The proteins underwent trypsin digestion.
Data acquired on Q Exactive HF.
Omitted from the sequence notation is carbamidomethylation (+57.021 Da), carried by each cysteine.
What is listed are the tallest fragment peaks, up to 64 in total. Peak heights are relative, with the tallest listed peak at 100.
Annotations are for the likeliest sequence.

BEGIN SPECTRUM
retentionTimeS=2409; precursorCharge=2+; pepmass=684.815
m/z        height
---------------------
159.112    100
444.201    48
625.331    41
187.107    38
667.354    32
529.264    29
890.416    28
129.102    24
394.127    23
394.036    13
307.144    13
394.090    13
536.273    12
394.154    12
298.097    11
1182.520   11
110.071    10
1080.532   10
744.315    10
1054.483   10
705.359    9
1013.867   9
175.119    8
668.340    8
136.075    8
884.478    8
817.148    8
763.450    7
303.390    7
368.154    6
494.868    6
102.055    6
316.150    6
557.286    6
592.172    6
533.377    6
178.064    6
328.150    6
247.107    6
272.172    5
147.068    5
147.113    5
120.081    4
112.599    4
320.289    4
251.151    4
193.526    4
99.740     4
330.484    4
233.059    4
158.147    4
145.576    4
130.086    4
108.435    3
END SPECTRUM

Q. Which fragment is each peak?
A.
y1 +K: 147.113
y2 +C: 307.144
y3 +H: 444.201
y4 +I: 557.286
y7 +GEF: 890.416
y9 +EY: 1182.520
b2 +SV: 187.107
b3 +E: 316.150
y1-H2O: 129.102
y1-NH3: 130.086
a2: 159.112
internal-IH: 251.151
internal-HC: 298.097
imm. E: 102.055
imm. H: 110.071
imm. F: 120.081
imm. Y: 136.075

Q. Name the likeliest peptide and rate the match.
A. SVEYGEFIHCK
P(correct): 99%
Next best: -

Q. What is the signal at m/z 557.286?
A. The peak at m/z 557.286 belongs to y4, i.e. the last 4 residues (IHCK), charge 1+.

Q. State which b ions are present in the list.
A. b2 and b3.

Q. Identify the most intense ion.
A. m/z 159.112 is labelled a2, which refers to the first 2 residues (SV), charge 1+, minus CO.

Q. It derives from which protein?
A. dynamin GTPase (A0A3Q0KLH5), residues 79 to 89 (not unique: other genes encoding it, 1).